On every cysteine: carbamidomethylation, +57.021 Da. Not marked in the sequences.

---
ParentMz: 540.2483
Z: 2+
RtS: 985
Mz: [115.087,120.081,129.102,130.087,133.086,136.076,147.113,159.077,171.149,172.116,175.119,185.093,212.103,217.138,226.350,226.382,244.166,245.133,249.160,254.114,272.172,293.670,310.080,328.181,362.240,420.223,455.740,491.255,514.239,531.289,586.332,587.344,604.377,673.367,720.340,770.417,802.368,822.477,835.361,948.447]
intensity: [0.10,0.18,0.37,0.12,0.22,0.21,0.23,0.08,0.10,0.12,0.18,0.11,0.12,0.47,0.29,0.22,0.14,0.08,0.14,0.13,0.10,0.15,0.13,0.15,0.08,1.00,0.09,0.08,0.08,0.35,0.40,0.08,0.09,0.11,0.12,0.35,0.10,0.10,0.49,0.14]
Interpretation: MLDTQCSPK, probability 99%
Elemental formula: C43H74N12O16S2 | Bond coverage: 5 of 8 | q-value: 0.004 | Taxon: Homo sapiens | Precursor neutral mass: 1078.482 Da
Annotation:
ion	m/z
y7	835.361
a2	217.138
y1-18	129.102
y1	147.113
y8	948.447
y2	244.166
y6	720.340
y1-17	130.087
b2	245.133

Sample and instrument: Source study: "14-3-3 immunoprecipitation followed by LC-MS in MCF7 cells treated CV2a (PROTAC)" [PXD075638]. Sampled organism(s): Homo sapiens. Sample conditions: strain: MCF7; material: cells; extract: pan-14-3-3 immunoprecipitation. Protease for the digest: trypsin. Tandem mass spectra were obtained on Orbitrap Exploris 480 by means of HCD fragmentation.